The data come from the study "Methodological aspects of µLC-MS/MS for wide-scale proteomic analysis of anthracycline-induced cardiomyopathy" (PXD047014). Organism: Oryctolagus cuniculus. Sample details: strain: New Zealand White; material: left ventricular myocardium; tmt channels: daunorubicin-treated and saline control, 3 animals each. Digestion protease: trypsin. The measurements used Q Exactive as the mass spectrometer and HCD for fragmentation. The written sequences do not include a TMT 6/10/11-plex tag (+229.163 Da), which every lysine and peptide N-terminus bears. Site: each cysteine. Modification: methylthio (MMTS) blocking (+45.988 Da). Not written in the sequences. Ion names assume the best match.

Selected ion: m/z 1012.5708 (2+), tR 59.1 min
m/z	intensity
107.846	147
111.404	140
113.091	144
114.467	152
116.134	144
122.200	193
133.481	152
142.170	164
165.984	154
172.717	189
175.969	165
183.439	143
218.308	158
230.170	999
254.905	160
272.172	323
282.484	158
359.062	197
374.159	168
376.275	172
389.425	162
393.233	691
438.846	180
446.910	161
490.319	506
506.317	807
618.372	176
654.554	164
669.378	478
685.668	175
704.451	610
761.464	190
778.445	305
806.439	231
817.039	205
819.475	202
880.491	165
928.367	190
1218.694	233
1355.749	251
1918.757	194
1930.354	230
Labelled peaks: 230.170: cleaved tag; 506.317: b_2; 393.233: b_1; 704.451: y_5; 490.319: y_3; 669.378: b_3; 778.445: a_4; 1355.749: y_11; 1218.694: y_10; 806.439: b_4; 819.475: y_6; 376.275: y_1
Match: YLYHGQTLDTLGGK (confidence 0.99)
PTMs: only the fixed ones | Error: +6.2 ppm | Matched intensity: 51% | Cleavages seen: 8 of 13 | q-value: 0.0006 | Taxon: Oryctolagus cuniculus | Measured neutral mass: 2023.127 Da | Residues the ladder does not order: G5-L8, T10-L11